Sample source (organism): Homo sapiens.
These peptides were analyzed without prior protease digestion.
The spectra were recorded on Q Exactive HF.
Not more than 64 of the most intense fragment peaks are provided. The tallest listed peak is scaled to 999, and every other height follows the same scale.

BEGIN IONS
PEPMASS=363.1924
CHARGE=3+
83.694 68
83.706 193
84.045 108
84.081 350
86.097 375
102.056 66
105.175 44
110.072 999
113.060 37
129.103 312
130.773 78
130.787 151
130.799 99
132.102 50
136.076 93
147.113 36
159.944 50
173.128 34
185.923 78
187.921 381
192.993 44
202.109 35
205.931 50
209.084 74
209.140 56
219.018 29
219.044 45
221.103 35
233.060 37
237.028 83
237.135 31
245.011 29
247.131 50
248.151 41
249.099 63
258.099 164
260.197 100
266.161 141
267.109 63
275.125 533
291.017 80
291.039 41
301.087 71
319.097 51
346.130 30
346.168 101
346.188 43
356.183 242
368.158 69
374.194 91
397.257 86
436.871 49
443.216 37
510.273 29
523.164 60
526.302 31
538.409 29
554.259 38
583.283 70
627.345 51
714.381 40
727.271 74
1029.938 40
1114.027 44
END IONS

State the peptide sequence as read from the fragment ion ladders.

Neutral precursor mass: 1086.555 Da, from m/z 363.1924 at charge 3+.

y ladder (C-terminus first), start = water + proton (19.018):
y1 132.102: +113.084 = L/I
y2 260.197: +128.095 = K
y3 397.257: +137.060 = H
y4 526.302: +129.045 = E
y5 627.345: +101.043 = T
y6 714.381: +87.036 = S
What is left from the last y ion to MH+: 373.18 = a stretch that the mass alone does not identify

Series: b; read from: N-terminus; start: a proton (1.007):
b2 275.125: +274.118 = possibly H + H
b3 374.194: +99.069 = V

Partial sequence: [274.118]VSTEHKL. L is written for L/I.

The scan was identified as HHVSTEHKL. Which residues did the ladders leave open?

- HH: calculated 274.118, observed 274.118
Whole peptide: calculated 1086.557 Da, measured 1086.555.

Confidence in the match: 0.99
Labelled peaks:
84.045	imm. E-H2O
84.081	imm. K-NH3
86.097	imm. L/I
102.056	imm. E
110.072	imm. H
132.102	y(1)
209.140	internal HV-CO
237.135	internal HV
247.131	a(2)
249.099	internal EH-H2O
260.197	y(2)
266.161	internal HK
267.109	internal EH
275.125	b(2)
356.183	b(3)-H2O
368.158	internal TEH
374.194	b(3)
397.257	y(3)
443.216	b(4)-H2O
526.302	y(4)
627.345	y(5)
714.381	y(6)